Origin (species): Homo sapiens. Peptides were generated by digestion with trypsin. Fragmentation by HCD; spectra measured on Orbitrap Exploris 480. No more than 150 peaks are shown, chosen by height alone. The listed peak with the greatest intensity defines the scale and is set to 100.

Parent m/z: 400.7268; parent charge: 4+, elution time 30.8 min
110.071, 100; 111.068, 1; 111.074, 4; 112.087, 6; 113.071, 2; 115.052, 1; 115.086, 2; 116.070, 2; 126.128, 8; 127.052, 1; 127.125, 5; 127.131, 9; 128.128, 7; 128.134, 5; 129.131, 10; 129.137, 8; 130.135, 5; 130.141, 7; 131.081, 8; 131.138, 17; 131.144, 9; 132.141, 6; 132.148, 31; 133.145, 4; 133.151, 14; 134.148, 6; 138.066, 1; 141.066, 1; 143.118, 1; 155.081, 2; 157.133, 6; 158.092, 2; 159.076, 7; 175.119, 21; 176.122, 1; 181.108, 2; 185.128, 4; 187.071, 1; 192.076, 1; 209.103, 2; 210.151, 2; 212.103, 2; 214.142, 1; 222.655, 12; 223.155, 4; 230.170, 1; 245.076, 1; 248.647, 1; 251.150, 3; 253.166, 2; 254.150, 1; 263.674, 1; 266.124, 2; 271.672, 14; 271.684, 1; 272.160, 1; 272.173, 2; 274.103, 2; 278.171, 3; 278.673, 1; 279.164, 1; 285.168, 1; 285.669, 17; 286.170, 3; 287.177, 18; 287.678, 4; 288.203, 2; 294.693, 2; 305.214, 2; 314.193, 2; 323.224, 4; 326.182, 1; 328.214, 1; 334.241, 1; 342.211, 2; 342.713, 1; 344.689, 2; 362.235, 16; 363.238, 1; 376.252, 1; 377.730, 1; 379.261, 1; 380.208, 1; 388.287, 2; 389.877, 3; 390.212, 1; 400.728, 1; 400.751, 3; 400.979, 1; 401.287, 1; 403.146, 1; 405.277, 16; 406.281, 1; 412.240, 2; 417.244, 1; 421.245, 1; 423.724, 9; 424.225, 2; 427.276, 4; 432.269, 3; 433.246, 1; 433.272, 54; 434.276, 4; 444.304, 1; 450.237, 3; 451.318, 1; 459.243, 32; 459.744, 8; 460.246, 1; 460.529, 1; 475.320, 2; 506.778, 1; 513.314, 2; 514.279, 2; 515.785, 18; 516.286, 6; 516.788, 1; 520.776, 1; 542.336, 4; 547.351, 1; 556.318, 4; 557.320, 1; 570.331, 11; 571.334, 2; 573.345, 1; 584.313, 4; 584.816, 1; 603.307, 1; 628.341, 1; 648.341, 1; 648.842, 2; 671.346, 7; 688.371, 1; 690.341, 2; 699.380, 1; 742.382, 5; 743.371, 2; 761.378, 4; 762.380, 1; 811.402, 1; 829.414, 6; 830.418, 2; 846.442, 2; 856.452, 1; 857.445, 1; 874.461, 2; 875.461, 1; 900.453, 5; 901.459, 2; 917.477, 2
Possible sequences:
1) [TMTpro]-GAHLASADELRR (99%)
Calculated mass: 1598.8813 Da
Precursor error: -2.0 ppm
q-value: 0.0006
Protein's organism: Homo sapiens
Measured neutral mass: 1598.878 Da
Labelled peaks: 110.071: Imm-H; 111.074: Imm-H M+1; 112.087: Imm-R-NH3; 126.128: reporter; 127.125: reporter; 127.131: reporter; 128.128: reporter; 128.134: reporter; 129.131: reporter; 129.137: reporter; 130.135: reporter; 130.141: reporter; 131.081: AS-CO internal; 131.138: reporter; 131.144: reporter; 132.141: reporter; 132.148: reporter; 133.145: reporter; 133.151: reporter; 134.148: reporter; 141.066: AS-H2O internal; 157.133: LA-CO internal; 158.092: y1-NH3; 159.076: AS internal; 175.119: y1; 176.122: y1 M+1; 181.108: AH-CO internal; 185.128: LA internal; 187.071: AD internal; 209.103: AH internal; 214.142: y3-NH3 2+; 222.655: y3 2+; 223.155: HL-CO internal; 245.076: DE internal; 251.150: HL internal; 254.150: LAS-H2O internal; 272.160: LAS internal; 274.103: SAD internal; 278.171: y4-H2O 2+; 278.673: y4-H2O 2+ M+1; 285.669: b3 2+; 286.170: b3 2+ M+1; 287.177: y4 2+; 287.678: y4 2+ M+1; 305.214: whole tag; 314.193: y2-NH3; 334.241: a1; 342.211: b4 2+; 342.713: b4 2+ M+1; 344.689: y5 2+; 362.235: b1; 363.238: b1 M+1; 377.730: b5 2+; 380.208: y6 2+; 389.877: y10 3+; 390.212: y10 3+ M+1; 400.728: p 4+; 400.979: p 4+ M+1; 403.146: SADE internal; 405.277: a2; 406.281: a2 M+1; 412.240: b6-H2O 2+; 421.245: b6 2+; 423.724: y7 2+; 424.225: y7 2+ M+1; 427.276: y3-NH3; 433.272: b2; 434.276: b2 M+1; 444.304: y3; 450.237: y8-H2O 2+; 459.243: y8 2+; 459.744: y8 2+ M+1; 460.246: y8 2+ M+2; 506.778: y9-H2O 2+; 514.279: b8 2+; 515.785: y9 2+; 516.286: y9 2+ M+1; 516.788: y9 2+ M+2; 542.336: a3; 556.318: y4-NH3; 557.320: y4-NH3 M+1; 570.331: b3; 571.334: b3 M+1; 573.345: y4; 584.313: y10 2+; 584.816: y10 2+ M+1; 671.346: y5-NH3; 688.371: y5; 742.382: y6-NH3; 829.414: y7-NH3; 830.418: y7-NH3 M+1; 846.442: y7; 900.453: y8-NH3; 901.459: y8-NH3 M+1; 917.477: y8